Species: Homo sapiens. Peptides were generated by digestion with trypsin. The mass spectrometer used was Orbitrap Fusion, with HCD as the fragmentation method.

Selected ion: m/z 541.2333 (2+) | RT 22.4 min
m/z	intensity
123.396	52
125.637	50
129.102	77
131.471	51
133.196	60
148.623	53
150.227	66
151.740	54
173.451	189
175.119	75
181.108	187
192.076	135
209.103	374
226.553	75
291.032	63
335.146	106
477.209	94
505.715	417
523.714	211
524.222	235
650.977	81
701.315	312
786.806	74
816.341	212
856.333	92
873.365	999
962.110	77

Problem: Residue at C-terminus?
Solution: It is arginine (R).

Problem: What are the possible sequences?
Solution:
* AHGDTQHC[Carbamidomethyl]R | 0.99

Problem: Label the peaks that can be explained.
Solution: 175.119 = y(1), 335.146 = y(2), 701.315 = y(5), 816.341 = y(6), 873.365 = y(7), 505.715 = y(8)^2+, 209.103 = b(2), 856.333 = y(7)-NH3, 181.108 = a(2)

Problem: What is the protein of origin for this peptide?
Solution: Spliceosome associated factor 3, U4/U6 recycling protein (SART3, Q15020), residues 520 to 528.

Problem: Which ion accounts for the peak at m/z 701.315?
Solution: It is y(5) at m/z 701.315: the last 5 residues (TQHCR), charge 1+.

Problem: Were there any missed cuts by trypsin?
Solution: Missed sites: 0.